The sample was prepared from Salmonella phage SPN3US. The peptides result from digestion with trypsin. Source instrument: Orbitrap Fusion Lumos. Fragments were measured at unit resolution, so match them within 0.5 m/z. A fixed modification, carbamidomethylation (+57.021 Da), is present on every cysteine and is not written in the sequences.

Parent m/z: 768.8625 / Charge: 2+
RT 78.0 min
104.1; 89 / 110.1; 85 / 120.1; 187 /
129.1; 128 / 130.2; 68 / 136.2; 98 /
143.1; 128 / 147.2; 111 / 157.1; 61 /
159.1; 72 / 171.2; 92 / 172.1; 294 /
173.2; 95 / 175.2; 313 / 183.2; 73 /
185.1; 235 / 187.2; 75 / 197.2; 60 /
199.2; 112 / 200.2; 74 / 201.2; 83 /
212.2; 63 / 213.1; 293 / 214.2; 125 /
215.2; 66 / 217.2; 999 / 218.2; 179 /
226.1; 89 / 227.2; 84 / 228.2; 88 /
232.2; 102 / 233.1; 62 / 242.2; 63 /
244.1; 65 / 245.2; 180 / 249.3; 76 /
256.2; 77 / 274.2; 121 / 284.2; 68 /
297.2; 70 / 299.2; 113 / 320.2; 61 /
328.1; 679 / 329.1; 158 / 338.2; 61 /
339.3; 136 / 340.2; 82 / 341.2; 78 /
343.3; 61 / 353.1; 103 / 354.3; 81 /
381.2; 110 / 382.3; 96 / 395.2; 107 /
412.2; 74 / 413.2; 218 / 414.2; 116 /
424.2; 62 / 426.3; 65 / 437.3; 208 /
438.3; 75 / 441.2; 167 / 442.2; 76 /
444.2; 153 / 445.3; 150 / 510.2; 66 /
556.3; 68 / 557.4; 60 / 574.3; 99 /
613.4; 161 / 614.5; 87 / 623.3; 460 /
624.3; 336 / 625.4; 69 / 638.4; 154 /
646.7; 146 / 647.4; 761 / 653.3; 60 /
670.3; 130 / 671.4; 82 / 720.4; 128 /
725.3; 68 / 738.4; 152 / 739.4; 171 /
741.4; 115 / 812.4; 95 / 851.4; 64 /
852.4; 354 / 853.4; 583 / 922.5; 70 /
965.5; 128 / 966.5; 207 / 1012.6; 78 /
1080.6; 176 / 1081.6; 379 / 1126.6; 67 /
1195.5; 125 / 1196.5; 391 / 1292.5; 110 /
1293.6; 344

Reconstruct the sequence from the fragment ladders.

Since the precursor at m/z 768.8625 has charge 2+, its neutral mass is 1535.710 Da.

Beginning at water plus a proton (19.018), read the y ions from the C-terminus:
y1 175.2: +156.2 = R
y2 274.2: +99.0 = V
y3 437.3: +163.1 = Y
y4 623.3: +186.0 = W
y5 738.4: +115.1 = D
y6 852.4: +114.0 = N
y7 965.5: +113.1 = L/I
y8 1080.6: +115.1 = D
y9 1195.5: +114.9 = D
y10 1292.5: +97.0 = P
Spacing between the final y ion and MH+: 244.2 = a gap that fits D + E, or F + P, or L/I + M, or M(+15.99) + P (order open)

Result: [244.2 Da]PDDLNDWYVR, incomplete where a mass is shown. L is written for L/I.

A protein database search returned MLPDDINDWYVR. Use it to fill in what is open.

244.2: ML, 244.125 by calculation
Calculated mass 1535.708 Da; observed 1535.710 Da.

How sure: 0.99
Labelled peaks:
- y1, 175.2
- y2, 274.2
- y3, 437.3
- y4, 623.3
- y5, 738.4
- y6, 852.4
- y7, 965.5
- y8, 1080.6
- y9, 1195.5
- y10, 1292.5
- b2, 245.2
- y1-H2O, 157.1
- y2-H2O, 256.2
- y5-H2O, 720.4
- a2, 217.2
- Y immonium, 136.2
- W immonium, 159.1
- y3 iso1, 438.3